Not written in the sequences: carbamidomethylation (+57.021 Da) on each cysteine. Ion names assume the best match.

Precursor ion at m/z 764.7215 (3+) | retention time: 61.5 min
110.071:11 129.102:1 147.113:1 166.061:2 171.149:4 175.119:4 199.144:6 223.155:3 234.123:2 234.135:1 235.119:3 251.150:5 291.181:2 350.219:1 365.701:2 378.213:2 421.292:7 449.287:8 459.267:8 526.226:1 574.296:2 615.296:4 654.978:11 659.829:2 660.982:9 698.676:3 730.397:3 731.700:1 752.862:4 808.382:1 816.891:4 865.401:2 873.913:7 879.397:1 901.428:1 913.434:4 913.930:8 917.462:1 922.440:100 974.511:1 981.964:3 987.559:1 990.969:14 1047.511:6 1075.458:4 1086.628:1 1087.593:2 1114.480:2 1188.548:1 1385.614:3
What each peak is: 110.07 -> immonium H, 171.15 -> a2, 175.12 -> y1, 199.14 -> b2, 223.16 -> internal IH-CO, 235.12 -> internal HP, 251.15 -> internal IH, 350.22 -> internal VIH, 365.70 -> y6 2+, 421.29 -> a4, 449.29 -> b4, 459.27 -> y4, 526.23 -> internal PNQGE, 574.30 -> y5, 659.83 -> y11 2+, 660.98 -> y17 3+, 698.68 -> y18 3+, 730.40 -> y6, 731.70 -> y19 3+, 752.86 -> y13 2+, 808.38 -> y14-NH3 2+, 816.89 -> y14 2+, 865.40 -> y15-NH3 2+, 873.91 -> y15 2+, 913.43 -> y16-H2O 2+, 913.93 -> y16-NH3 2+, 922.44 -> y16 2+, 974.51 -> b9, 981.96 -> y17-H2O 2+, 990.97 -> y17 2+, 1047.51 -> y18 2+, 1075.46 -> y9-NH3, 1087.59 -> b10, 1188.55 -> y10-NH3
Candidates, best first:
* VVIHPNQGELISCDRDGNIR 99%
Mods: only the fixed ones; Calculated mass: 2291.1441 Da; Precursor mass error: -0.6 ppm; Matched intensity: 87%; Bond coverage: 13 of 19; Protein match: Target of rapamycin complex subunit LST8 (LST8, P41318); Organism: Saccharomyces cerevisiae; Observed mass: 2291.143 Da; Specificity: one end was not made by the enzyme

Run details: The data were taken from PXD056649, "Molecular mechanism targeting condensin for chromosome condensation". Biological source: Saccharomyces cerevisiae. The sample: material: recombinant full-length Sgo1 with condensin holo-complex; treatment: BS3 crosslinking; extract: gel band, GluC then trypsin digest. The sample was digested using trypsin. Instrument: Orbitrap Fusion Lumos.